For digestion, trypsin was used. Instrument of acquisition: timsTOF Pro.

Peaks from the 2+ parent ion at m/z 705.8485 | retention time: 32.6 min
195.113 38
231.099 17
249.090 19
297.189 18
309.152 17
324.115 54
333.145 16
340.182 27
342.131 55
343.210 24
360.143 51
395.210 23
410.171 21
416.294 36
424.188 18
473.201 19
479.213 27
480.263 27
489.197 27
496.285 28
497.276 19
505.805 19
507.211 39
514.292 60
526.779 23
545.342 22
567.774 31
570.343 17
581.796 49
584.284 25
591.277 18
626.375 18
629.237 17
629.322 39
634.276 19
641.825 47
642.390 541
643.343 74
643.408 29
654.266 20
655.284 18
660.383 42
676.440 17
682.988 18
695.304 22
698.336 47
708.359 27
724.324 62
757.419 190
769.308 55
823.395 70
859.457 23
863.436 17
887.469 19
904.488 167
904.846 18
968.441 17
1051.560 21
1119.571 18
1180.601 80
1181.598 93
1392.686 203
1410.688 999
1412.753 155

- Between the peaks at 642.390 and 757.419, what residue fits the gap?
  The separation is 115.029, consistent with aspartate (D) at residue mass 115.027.

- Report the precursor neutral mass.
  Neutral mass = 2 × (m/z − 1.00728) = 1409.682 Da.

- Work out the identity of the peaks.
  y3 at 416.294, y4 at 545.342, y5 at 642.390, y6 at 757.419, y7 at 904.488, y8 at 1051.560, y9 at 1180.601, b2 at 231.099, b3 at 360.143, b4 at 507.211, b5 at 654.266, b6 at 769.308, y7-NH3 at 887.469, y9-H2O++ at 581.796, b3-H2O at 342.131, b4-H2O at 489.197, a4 at 479.213, precursor at 1410.688, int. FFD at 410.171, int. EFF at 424.188, int. PELR at 496.285, y9 M+1 at 1181.598

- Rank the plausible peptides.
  {"ETEFFDPELRK": "99%"}

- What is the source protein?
  Acylamino-acid-releasing enzyme (CCNA_03355, A0A0H3CC42), residues 333 to 343.

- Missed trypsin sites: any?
  1 left uncut: after R10.

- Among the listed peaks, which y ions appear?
  y3, y4, y5, y6, y7, y8 and y9.